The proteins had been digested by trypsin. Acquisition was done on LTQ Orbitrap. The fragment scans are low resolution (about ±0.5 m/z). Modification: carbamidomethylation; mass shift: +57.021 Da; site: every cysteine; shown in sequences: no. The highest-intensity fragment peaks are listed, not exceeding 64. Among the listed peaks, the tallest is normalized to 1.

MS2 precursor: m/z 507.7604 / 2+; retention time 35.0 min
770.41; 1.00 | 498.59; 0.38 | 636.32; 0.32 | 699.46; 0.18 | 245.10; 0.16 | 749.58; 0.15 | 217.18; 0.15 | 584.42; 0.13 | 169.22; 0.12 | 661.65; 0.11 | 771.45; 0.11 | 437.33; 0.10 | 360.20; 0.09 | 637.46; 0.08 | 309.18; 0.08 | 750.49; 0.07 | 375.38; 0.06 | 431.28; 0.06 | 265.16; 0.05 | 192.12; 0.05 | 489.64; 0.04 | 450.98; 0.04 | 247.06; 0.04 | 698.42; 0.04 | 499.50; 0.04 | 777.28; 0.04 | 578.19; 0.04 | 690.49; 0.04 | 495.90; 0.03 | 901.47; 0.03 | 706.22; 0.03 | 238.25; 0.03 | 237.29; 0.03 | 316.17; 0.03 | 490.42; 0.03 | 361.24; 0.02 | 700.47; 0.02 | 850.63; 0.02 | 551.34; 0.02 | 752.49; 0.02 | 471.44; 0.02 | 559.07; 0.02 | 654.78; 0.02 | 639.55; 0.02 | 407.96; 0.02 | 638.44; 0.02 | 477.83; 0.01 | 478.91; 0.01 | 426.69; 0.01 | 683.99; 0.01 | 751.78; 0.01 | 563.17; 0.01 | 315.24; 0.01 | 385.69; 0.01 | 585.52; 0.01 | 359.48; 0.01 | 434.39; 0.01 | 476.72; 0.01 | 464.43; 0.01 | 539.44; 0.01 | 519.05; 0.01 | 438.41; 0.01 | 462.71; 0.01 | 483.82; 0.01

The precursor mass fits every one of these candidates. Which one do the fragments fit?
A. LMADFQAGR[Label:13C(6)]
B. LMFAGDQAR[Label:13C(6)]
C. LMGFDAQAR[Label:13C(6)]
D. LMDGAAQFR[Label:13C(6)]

Candidate A: LMADFQAGR[Label:13C(6)]. The number of matched b and y ions is 15 for A, 5 for B, 5 for C and 7 for D.

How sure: 99%
Marked peaks:
mz,ion
770.41,y7
498.59,p-18^2
699.46,y6
245.10,b2
217.18,a2
584.42,y5
771.45,y7 isotope
437.33,y4
309.18,y3
431.28,b4
777.28,b7
578.19,b5
901.47,y8
238.25,y2
316.17,b3
700.47,y6 isotope
585.52,y5 isotope
438.41,y4 isotope